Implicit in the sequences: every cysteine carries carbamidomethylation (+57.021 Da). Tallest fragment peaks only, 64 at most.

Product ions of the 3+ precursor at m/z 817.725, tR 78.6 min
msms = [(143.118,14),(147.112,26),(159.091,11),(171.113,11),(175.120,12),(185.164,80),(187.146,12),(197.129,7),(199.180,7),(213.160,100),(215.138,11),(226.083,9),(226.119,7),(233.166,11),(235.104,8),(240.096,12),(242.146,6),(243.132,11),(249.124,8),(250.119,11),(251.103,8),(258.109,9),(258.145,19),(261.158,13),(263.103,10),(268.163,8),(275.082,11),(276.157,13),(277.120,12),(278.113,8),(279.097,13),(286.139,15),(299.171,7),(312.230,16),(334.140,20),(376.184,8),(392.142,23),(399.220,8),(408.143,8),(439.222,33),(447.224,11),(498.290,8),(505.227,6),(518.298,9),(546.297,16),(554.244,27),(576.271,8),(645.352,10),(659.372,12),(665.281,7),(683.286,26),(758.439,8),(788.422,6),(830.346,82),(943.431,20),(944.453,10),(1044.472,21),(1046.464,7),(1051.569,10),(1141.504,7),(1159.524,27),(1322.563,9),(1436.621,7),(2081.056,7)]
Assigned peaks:
| m/z | ion |
|---|---|
| 147.112 | y1 +K |
| 276.157 | y2 +E |
| 439.222 | y3 +Y |
| 554.244 | y4 +D |
| 683.286 | y5 +E |
| 830.346 | y6 +F |
| 943.431 | y7 +I |
| 1044.472 | y8 +T |
| 1159.524 | y9 +D |
| 1322.563 | y10 +Y |
| 1436.621 | y11 +N |
| 213.160 | b2 +VL |
| 312.230 | b3 +V |
| 498.290 | b5 +AD |
| 645.352 | b6 +F |
| 758.439 | b7 +L |
| 258.145 | y2-18 |
| 665.281 | y5-18 |
| 1141.504 | y9-18 |
| 185.164 | a2 |
| 143.118 | int VA-28 |
| 171.113 | int VA |
| 187.146 | int TI-28 |
| 197.129 | int TI-18 |
| 215.138 | int TI |
| 233.166 | int FL-28 |
| 240.096 | int EQ-18 |
| 243.132 | int LE |
| 250.119 | int NY-28 |
| 251.103 | int YD-28 |
| 258.109 | int EQ |
| 261.158 | int FL |
| 263.103 | int DF |
| 278.113 | int NY |
| 279.097 | int YD |
| 286.139 | int VAD |
| 334.140 | int ADF |
| 376.184 | int DFL |
| 392.142 | int FED |
| 399.220 | int LVAD |
| 447.224 | int ADFL |
| 505.227 | int DFLE |
Hits:
1) VLVADFLEQNYDTIFEDYEK (prob. 0.99)
Chemical formula: C113H163N23O38
Monoisotopic mass: 2450.1529 Da
Share of listed intensity explained: 80%
Organism: Homo sapiens
Neutral mass: 2450.153 Da
Stretches of unproven order: V1-L2, A4-D5, E8-Q9

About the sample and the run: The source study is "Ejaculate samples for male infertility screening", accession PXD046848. The sample was obtained from Homo sapiens. Enzymatic digestion was performed using trypsin. Run on Q Exactive HF.